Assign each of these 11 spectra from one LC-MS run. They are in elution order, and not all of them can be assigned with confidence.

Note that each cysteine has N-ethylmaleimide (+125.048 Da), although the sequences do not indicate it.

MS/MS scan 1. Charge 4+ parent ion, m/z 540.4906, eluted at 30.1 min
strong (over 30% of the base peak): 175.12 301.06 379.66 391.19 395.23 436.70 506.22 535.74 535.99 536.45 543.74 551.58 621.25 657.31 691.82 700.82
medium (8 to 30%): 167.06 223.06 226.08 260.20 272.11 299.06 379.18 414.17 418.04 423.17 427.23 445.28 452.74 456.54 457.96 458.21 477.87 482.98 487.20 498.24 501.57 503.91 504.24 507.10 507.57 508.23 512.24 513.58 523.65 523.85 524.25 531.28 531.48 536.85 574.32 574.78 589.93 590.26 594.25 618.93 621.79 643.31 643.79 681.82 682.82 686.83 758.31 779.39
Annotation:
- y1, 175.12
- y3, 391.19
- y4, 506.22
- y5, 621.25
- y6, 758.31
- y6++, 379.66
- y7++, 423.17
- y9++, 487.20
- y11++, 594.25
- y12++, 643.79
- y16++++, 457.96
- b6++, 379.18
- b7++, 436.70
- b9++, 543.74
- b11++, 621.79
- b12++, 657.31
- b13++, 700.82
- b15+++, 551.58
- b16+++, 589.93
- b17+++, 618.93
- y7-H2O++, 414.17
- b13-H2O++, 691.82
- prec-H2O++++, 535.74
- prec-NH3++++, 535.99
- y16++++ isotope, 458.21
- b16+++ isotope, 590.26
ID: EAERRDDVDVGASHDDSER as its M+1 isotope (confidence 99%)

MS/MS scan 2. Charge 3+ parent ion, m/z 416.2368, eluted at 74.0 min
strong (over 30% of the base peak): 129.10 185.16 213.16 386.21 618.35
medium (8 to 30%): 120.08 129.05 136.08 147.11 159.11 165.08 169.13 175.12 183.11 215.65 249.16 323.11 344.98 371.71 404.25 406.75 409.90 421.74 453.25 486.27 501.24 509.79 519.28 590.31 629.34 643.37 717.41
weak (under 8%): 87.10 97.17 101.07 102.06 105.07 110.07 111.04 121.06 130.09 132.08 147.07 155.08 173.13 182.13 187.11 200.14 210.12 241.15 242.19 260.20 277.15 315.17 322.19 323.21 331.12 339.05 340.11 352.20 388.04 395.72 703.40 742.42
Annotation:
- y1, 175.12
- y3, 386.21
- y4, 501.24
- y5, 629.34
- y5++, 315.17
- y6, 742.42
- y6++, 371.71
- y7++, 453.25
- y8++, 509.79
- b2-H2O, 210.12
- b3-H2O, 323.21
- b4-H2O, 486.27
- b7-H2O++, 421.74
- a1, 101.07
- a2, 200.14
- prec-H2O+++, 409.90
- immonium Y, 136.08
ID: QVIYLKDPNR as its M+1 isotope (confidence 99%)

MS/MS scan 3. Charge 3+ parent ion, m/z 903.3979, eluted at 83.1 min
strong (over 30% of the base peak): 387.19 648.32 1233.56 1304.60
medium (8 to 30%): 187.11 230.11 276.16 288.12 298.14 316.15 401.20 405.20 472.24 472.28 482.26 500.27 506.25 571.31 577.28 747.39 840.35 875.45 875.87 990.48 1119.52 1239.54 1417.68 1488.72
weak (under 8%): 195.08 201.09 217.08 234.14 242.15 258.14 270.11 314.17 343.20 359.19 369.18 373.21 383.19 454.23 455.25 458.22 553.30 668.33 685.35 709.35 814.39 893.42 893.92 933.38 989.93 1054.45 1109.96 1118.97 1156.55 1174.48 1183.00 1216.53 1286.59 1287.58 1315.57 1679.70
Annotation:
- y2, 234.14
- y15, 1679.70
- y15++, 840.35
- y16++, 875.87
- y17++, 933.38
- y18++, 989.93
- y19++, 1054.45
- y20++, 1118.97
- y21++, 1183.00
- y22++, 1239.54
- b2, 230.11
- b3, 343.20
- y20-H2O++, 1109.96
- y21-NH3++, 1174.48
- b4-NH3, 454.23
ID: TQLQEELDAPDQSDNTNDESKDSK as its M+1 isotope (confidence 90%)

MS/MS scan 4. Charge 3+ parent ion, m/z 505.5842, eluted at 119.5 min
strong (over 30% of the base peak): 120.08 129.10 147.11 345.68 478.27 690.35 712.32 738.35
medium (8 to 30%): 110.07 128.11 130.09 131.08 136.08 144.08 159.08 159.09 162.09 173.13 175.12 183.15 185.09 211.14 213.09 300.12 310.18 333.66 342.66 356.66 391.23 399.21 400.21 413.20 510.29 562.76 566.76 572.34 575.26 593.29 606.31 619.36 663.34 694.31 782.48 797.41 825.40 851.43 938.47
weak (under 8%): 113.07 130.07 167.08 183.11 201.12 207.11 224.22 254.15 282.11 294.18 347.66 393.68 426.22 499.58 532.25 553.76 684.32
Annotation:
- y1, 147.11
- y2, 294.18
- y3, 391.23
- y4, 478.27
- y5, 593.29
- y6, 690.35
- y6++, 345.68
- y10++, 606.31
- y11++, 663.34
- b4, 575.26
- b5, 712.32
- b5++, 356.66
- b6, 825.40
- b6++, 413.20
- b9++, 562.76
- y1-H2O, 129.10
- y1-NH3, 130.09
- b5-H2O, 694.31
- b5-H2O++, 347.66
- b9-H2O++, 553.76
- a1, 162.09
- a5, 684.32
- a6, 797.41
- prec-H2O+++, 499.58
- int(SP-H2O), 167.08
- int(IP-CO), 183.15
- int(SP), 185.09
- int(IP), 211.14
- int(PD), 213.09
- int(PDS-H2O), 282.11
- int(PDS), 300.12
- immonium H, 110.07
- immonium F, 120.08
ID: [Acetyl]-FNDRHIPDSPFK (confidence 90%)

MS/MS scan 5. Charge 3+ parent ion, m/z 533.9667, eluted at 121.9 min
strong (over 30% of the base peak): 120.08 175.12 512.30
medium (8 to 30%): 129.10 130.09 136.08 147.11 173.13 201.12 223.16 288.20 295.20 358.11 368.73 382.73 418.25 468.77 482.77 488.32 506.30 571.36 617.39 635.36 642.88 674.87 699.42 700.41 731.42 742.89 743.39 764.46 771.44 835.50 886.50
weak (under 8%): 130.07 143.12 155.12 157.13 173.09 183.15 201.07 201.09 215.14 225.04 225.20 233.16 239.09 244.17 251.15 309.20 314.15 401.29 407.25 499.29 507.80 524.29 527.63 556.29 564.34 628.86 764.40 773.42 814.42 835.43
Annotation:
- y1, 175.12
- y2, 288.20
- y3, 401.29
- y4, 488.32
- y5, 635.36
- y6, 764.40
- y7, 835.43
- y11++, 674.87
- y12++, 731.42
- b2, 251.15
- b3, 407.25
- b5, 617.39
- b5++, 309.20
- b6, 764.46
- b6++, 382.73
- b7, 835.50
- b7++, 418.25
- b8++, 482.77
- b9++, 556.29
- y5-CH4SO, 571.36
- y7-CH4SO, 771.44
- y11-CH4SO++, 642.88
- y12-CH4SO++, 699.42
- a2, 223.16
- prec-CH4SO+++, 512.30
- prec-H2O+++, 527.63
- immonium F, 120.08
ID: HLRPIFAEM[Oxidation]SILR as its M+1 isotope (confidence 99%)

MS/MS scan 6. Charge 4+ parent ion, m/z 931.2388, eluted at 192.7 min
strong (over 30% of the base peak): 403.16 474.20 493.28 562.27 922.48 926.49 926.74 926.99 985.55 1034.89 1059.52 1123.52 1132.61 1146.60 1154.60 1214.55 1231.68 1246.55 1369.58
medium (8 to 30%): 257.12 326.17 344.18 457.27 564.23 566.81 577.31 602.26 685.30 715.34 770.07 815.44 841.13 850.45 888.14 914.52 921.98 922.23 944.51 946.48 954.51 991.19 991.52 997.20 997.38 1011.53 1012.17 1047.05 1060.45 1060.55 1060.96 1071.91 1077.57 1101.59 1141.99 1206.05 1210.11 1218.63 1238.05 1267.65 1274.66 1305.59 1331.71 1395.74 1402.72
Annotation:
- y8, 944.51
- y17++, 1011.53
- y18++, 1047.05
- y20++, 1154.60
- y20+++, 770.07
- y21++, 1218.63
- y22+++, 850.45
- y23++, 1331.71
- y23+++, 888.14
- y24++, 1395.74
- y25+++, 954.51
- y26+++, 997.20
- y27+++, 1034.89
- y28+++, 1077.57
- b2, 257.12
- b9, 1059.52
- b24+++, 926.49
- y21-NH3++, 1210.11
- b3-NH3, 403.16
- b4-NH3, 474.20
- b5-NH3, 602.26
- b6-NH3, 715.34
- prec-NH3++++, 926.74
- prec-NH3++++ isotope, 926.99
ID: QQYAQLQAQLLQSQAQIKDQQSHLNELEAQLK as its M+1 isotope (confidence 90%)

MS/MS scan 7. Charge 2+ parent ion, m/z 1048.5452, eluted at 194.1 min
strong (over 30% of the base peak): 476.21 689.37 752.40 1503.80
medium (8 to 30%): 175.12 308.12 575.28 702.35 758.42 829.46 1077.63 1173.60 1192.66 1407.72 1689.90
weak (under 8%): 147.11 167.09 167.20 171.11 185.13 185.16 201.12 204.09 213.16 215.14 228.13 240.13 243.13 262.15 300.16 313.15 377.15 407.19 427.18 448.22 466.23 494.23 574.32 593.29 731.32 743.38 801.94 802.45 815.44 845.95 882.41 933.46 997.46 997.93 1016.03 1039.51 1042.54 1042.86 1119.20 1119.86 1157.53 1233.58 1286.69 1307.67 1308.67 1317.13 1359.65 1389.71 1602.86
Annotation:
- y1, 175.12
- y5, 689.37
- y6, 802.45
- y8, 1077.63
- y9, 1192.66
- y10, 1307.67
- y12, 1503.80
- y12++, 752.40
- y13, 1602.86
- y13++, 801.94
- y14, 1689.90
- b3, 308.12
- b4, 407.19
- b5, 494.23
- b6, 593.29
- b13, 1407.72
- b5-H2O, 476.21
- b6-H2O, 575.28
- b13-H2O, 1389.71
- a5, 466.23
- int(PVDD), 427.18
- int(PVDDFK), 702.35
- y10 isotope, 1308.67
ID: SGYVSVPVDDFKIPVW[Trp->Kynurenin]QR (confidence 85%)

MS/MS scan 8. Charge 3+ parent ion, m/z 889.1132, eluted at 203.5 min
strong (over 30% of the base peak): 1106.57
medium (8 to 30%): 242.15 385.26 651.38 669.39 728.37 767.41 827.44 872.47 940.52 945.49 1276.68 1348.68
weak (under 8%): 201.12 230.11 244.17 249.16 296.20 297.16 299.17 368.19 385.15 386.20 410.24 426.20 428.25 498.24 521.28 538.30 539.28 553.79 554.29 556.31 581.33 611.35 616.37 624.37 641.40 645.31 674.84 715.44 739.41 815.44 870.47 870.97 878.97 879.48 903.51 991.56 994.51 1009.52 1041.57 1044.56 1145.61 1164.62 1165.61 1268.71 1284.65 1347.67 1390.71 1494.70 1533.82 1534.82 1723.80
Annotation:
- y4++, 244.17
- y5, 616.37
- y6, 715.44
- y8, 945.49
- y9, 1044.56
- y10, 1145.61
- y13, 1494.70
- y15, 1723.80
- b6, 728.37
- b7, 827.44
- b8, 940.52
- b9, 1041.57
- b11, 1284.65
ID: RNETLNVITQDSM[Oxidation]TVDDVENLLK as its M+2 isotope (confidence 99%)

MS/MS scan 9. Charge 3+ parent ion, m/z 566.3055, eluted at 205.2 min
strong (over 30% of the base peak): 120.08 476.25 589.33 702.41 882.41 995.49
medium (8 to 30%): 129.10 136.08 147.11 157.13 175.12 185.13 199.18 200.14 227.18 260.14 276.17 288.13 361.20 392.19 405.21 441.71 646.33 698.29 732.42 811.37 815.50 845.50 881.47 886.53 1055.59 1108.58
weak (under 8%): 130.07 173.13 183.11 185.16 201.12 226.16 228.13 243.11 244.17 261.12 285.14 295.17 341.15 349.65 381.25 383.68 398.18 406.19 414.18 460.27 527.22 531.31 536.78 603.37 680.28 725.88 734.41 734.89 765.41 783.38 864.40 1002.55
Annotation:
- y1, 175.12
- y2, 276.17
- y3, 405.21
- y4, 476.25
- y5, 589.33
- y5++, 295.17
- y6, 702.41
- y7, 815.50
- y8, 886.53
- b2, 261.12
- b3, 398.18
- b4, 527.22
- b6, 698.29
- b6++, 349.65
- b7, 811.37
- b7++, 406.19
- b8, 882.41
- b8++, 441.71
- b9, 995.49
- b10, 1108.58
- b2-H2O, 243.11
- b6-H2O, 680.28
- b8-H2O, 864.40
- a7, 783.38
- int(IA-CO), 157.13
- int(IA), 185.13
- int(LI-CO), 199.18
- int(LI), 227.18
- immonium F, 120.08
ID: [Acetyl]-FAHENGIALIIAETR (confidence 70%)

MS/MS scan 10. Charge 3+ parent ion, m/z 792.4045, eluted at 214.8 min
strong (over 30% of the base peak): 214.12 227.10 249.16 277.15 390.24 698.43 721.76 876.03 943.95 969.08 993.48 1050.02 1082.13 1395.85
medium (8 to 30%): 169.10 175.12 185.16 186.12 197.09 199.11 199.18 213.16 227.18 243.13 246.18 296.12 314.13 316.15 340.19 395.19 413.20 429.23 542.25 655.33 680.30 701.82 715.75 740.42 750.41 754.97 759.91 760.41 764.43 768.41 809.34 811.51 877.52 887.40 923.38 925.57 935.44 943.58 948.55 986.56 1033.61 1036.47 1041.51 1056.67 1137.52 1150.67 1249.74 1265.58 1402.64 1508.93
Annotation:
- y1, 175.12
- y5, 680.30
- y6, 809.34
- y7, 923.38
- y8, 1036.47
- y9, 1137.52
- y10, 1265.58
- y11, 1402.64
- y11++, 701.82
- y14++, 887.40
- y15++, 943.95
- y16++, 993.48
- y17++, 1050.02
- b2, 277.15
- b3, 390.24
- y15-NH3++, 935.44
- y17-NH3++, 1041.51
- a2, 249.16
ID: YLLVLEELHQTLNEAW[Dioxidation]SER (confidence 85%)

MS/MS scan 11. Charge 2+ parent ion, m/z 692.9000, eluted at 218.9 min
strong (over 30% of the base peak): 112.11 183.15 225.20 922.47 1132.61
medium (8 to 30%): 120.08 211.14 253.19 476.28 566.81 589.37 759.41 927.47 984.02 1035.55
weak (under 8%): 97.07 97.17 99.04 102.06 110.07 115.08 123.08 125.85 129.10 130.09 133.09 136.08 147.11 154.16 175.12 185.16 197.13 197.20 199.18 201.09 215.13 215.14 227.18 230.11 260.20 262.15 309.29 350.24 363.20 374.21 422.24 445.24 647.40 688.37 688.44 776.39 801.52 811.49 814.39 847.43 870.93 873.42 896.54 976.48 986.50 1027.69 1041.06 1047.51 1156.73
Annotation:
- y1, 147.11
- y2, 260.20
- y5, 688.37
- y6, 759.41
- y7, 922.47
- y8, 1035.55
- y9, 1132.61
- y9++, 566.81
- b2, 253.19
- b3, 350.24
- y1-H2O, 129.10
- y1-NH3, 130.09
- a1, 112.11
- a2, 225.20
- int(LP-CO), 183.15
- int(LL-CO), 199.18
- int(LP), 211.14
- int(LL), 227.18
- int(PLY), 374.21
- int(PLYA), 445.24
- immonium Y, 136.08
ID: [Delta:H(2)C(2)]-LLPLYASCLLK (confidence 85%)

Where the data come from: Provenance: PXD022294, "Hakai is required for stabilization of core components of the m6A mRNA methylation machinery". The sample derives from Drosophila melanogaster. S2R+ cells depleted by dsRNA over 6 days, MG132 for 6 h before RIPA lysis; SILAC heavy/light lysates mixed 1:1, in-gel trypsin digestion, C18 StageTips; LC-MS/MS on Q Exactive Plus, MaxQuant quantification. Sample details: strain: S2R+; material: cells; genotype: control knockdown (lacZ dsRNA). Digestion: trypsin. Data were collected with HCD fragmentation on Q Exactive Plus.